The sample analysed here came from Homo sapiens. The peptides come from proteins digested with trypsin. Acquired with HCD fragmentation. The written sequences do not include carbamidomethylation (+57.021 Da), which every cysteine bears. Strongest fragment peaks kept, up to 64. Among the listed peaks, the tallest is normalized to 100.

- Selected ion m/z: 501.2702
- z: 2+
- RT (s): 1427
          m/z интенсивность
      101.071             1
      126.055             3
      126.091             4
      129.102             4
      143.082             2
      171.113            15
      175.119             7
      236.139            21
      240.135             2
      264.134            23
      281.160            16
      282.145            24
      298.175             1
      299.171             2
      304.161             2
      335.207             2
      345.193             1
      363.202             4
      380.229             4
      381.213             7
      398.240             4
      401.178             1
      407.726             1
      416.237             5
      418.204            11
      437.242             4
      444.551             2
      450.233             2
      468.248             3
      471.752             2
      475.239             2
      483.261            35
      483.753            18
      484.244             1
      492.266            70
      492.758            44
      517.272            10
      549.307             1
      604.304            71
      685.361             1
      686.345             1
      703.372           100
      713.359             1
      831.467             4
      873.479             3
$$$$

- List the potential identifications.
  (+42.01)-QKVSVNER (secure, 99%)

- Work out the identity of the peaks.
  175.12 = y1 | 304.16 = y2 | 418.20 = y3 | 517.27 = y4 | 604.30 = y5 | 703.37 = y6 | 831.47 = y7 | 416.24 = y7 2+ | 299.17 = b2 | 398.24 = b3 | 401.18 = y3-NH3 | 685.36 = y6-H2O | 686.35 = y6-NH3 | 407.73 = y7-NH3 2+ | 281.16 = b2-H2O | 282.15 = b2-NH3 | 380.23 = b3-H2O | 381.21 = b3-NH3 | 468.25 = b4-NH3 | 143.08 = a1 | 492.27 = prec-H2O 2+ | 492.76 = prec-NH3 2+ | 101.07 = imm Q

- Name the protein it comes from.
  Haptoglobin (HP, P00738), residues 254 to 261.

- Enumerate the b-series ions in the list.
  b2 and b3.